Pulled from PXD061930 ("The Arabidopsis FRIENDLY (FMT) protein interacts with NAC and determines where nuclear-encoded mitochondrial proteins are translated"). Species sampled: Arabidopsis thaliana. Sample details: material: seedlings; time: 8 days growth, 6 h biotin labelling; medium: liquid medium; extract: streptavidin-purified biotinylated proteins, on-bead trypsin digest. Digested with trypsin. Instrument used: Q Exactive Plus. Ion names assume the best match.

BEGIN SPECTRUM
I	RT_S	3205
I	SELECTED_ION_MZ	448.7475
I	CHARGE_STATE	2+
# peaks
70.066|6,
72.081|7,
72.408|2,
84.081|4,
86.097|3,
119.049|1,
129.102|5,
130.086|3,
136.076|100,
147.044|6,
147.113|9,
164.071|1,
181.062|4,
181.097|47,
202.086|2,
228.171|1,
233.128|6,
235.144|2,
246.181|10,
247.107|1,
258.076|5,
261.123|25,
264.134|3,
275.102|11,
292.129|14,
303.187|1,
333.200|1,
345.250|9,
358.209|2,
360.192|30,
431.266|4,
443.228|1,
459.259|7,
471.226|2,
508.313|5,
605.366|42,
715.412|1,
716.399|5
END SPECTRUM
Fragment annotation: 70.07 imm P | 72.08 imm V | 84.08 imm K-NH3 | 129.10 y1-H2O | 130.09 y1-NH3 | 136.08 imm Y | 147.11 y1 | 228.17 y2-H2O | 233.13 int(PY-CO) | 246.18 y2 | 261.12 int(PY) | 264.13 a2 | 275.10 b2-NH3 | 292.13 b2 | 303.19 y5(2+) | 345.25 y3 | 360.19 int(PYV) | 459.26 int(PYVV) | 508.31 y4 | 605.37 y5 | 716.40 y6-NH3
Matches:
1. YQPYVVK | 0.99
Modified residues: none | Theoretical neutral mass: 895.4804 Da | Cleavages seen: 5 of 6